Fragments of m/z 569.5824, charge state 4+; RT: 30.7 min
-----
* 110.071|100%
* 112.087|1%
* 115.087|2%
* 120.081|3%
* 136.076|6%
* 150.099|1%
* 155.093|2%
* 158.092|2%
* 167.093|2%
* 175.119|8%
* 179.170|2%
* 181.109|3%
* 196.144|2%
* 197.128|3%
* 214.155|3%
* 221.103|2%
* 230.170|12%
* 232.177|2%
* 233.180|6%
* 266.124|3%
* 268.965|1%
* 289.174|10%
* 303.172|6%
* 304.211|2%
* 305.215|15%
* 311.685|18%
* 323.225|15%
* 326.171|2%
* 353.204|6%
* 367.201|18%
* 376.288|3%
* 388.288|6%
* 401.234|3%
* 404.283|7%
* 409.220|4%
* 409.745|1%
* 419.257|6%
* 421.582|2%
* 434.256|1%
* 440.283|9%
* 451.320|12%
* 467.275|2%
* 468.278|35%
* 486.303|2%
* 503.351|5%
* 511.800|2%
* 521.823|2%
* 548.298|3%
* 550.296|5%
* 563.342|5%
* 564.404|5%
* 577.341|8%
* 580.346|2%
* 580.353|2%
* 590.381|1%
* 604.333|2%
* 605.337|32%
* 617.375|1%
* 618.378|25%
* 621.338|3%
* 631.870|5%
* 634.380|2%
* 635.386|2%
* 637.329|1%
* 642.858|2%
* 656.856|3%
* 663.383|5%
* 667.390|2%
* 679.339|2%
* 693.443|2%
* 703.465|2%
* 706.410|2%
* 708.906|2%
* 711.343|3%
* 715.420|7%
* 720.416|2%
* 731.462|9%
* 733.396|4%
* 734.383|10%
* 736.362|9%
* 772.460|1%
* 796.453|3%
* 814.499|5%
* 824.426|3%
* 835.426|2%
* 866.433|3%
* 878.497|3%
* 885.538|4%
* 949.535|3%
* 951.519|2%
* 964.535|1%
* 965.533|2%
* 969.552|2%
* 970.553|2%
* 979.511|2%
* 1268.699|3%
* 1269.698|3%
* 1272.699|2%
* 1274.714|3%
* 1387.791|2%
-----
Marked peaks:
m/z 110.07: H immonium
m/z 136.08: Y immonium
m/z 266.12: internal HQ
m/z 303.17: b2++
m/z 305.22: cleaved tag
m/z 367.20: b3++
m/z 440.28: a1
m/z 451.32: y1
m/z 468.28: b1
m/z 564.40: y2
m/z 577.34: a2
m/z 605.34: b2
m/z 634.38: internal GSGK[TMTpro]
m/z 693.44: y3
m/z 706.41: y8-H2O++
m/z 715.42: y8++
m/z 733.40: b3
m/z 796.45: y4
First choice: [TMTpro]-YHQIGSGK[TMTpro]CEIK[TMTpro] - very strong, 99%
Modified residues: a TMTpro tag on the N-terminus, a TMTpro tag on K8 and a TMTpro tag on K12 | Elemental formula: C83[13C]21H170N20[15N]6O27S | Calculated monoisotopic mass: 2274.2976 Da | Matched intensity: 46% | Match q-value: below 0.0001 | From protein: Heterogeneous nuclear ribonucleoprotein D-like (HNRNPDL, O14979) | Neutral mass: 2274.300 Da | Stretches of unproven order: G5-K8

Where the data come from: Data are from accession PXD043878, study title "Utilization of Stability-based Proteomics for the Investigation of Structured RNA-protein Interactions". Organism of origin: Homo sapiens. Enzyme used for proteolysis: trypsin. The instrument was Orbitrap Exploris 480, and the fragmentation method was HCD.